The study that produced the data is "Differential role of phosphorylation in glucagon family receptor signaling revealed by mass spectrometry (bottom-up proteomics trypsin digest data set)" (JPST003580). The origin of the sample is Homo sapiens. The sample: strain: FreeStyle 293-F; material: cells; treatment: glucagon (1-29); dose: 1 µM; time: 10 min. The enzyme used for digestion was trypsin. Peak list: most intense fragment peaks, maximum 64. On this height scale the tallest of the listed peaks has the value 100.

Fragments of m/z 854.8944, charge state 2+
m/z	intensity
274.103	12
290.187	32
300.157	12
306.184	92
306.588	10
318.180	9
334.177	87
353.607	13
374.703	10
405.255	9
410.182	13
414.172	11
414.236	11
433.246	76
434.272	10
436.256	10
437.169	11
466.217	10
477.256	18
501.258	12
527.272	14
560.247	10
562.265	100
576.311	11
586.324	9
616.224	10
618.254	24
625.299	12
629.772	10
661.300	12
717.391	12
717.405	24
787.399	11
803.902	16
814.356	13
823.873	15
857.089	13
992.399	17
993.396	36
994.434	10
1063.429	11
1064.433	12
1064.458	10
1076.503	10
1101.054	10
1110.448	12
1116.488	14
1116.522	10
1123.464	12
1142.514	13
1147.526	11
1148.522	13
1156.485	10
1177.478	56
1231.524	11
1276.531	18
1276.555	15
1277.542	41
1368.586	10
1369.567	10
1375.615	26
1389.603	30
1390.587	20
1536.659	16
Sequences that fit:
1. [+57.0215]-YLVVNADEGEPGTC[+57.0215]K - 40%
Fragment assignments:
| m/z | ion |
|---|---|
| 306.184 | a2 |
| 334.177 | b2 |
| 433.246 | b3 |
| 562.265 | y5 |
| 629.772 | y12-18(2+) |
| 717.391 | b6 |
| 992.399 | y9 |
| 1063.429 | y10 |
| 1064.433 | y10 isotope |
| 1147.526 | b10 |
| 1148.522 | b10 isotope |
| 1177.478 | y11 |
| 1276.555 | y12 |
| 1375.615 | y13 |